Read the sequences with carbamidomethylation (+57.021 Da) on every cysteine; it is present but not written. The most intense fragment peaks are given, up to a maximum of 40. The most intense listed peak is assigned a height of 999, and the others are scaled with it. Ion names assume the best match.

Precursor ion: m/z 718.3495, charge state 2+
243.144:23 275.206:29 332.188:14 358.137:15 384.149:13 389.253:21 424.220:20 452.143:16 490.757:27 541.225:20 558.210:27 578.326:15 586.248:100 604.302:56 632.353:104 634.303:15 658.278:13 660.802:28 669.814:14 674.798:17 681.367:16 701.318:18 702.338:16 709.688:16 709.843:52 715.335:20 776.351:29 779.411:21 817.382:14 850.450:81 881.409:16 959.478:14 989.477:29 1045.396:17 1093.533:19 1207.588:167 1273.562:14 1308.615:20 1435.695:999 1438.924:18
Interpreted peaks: 275.21 y2, 358.14 internal ENN, 389.25 y3, 586.25 b5, 604.30 y10(2+), 632.35 y5, 709.84 precursor-NH3(2+), 779.41 y6, 850.45 y7, 1093.53 y9, 1207.59 y10, 1435.70 precursor
First choice: VENNEAFWGNKK
Probability: 0.99
Modified residues: none | Theoretical neutral mass: 1434.6892 Da | Error: -3.3 ppm | Intensity explained: 76% | Cleavages seen: 7 of 11 | Measured neutral mass: 1434.684 Da

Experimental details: Species: Flavobacterium johnsoniae. The sample: medium: CYE medium. Proteins were cut into peptides with trypsin. The experiment used timsTOF Pro as its mass spectrometer.